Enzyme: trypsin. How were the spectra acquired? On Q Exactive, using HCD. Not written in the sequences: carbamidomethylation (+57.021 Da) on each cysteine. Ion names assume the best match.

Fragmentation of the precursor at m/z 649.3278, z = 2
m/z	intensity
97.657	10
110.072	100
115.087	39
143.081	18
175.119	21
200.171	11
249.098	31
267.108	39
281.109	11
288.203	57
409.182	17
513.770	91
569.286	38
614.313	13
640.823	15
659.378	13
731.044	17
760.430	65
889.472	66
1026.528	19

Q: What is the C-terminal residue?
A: Arginine (R).

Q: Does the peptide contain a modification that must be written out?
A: Yes, the peptide bears a diglycine remnant of ubiquitin on K7.

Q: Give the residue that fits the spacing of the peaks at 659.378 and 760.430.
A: Measured gap 101.052 versus residue mass 101.048: a match to threonine (T).

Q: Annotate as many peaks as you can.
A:
y1 +R: 175.119
y2 +L: 288.203
y4 +K(gg)E: 659.378
y5 +T: 760.430
y6 +E: 889.472
y7 +H: 1026.528
y7(2+): 513.770
b2 +AA: 143.081
b4 +EH: 409.182
y8-18(2+): 569.286
a2: 115.087
int(EH-18): 249.098
int(EH): 267.108
Imm-H: 110.072

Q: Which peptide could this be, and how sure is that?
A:
#1 AAEHETK(gg)ELR [confident, 99%]

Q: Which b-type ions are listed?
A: b2 and b4.

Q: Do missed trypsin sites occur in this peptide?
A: Missed cleavages: none.

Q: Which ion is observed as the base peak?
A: m/z 110.072 is assigned as Imm-H, that is, the immonium ion of histidine.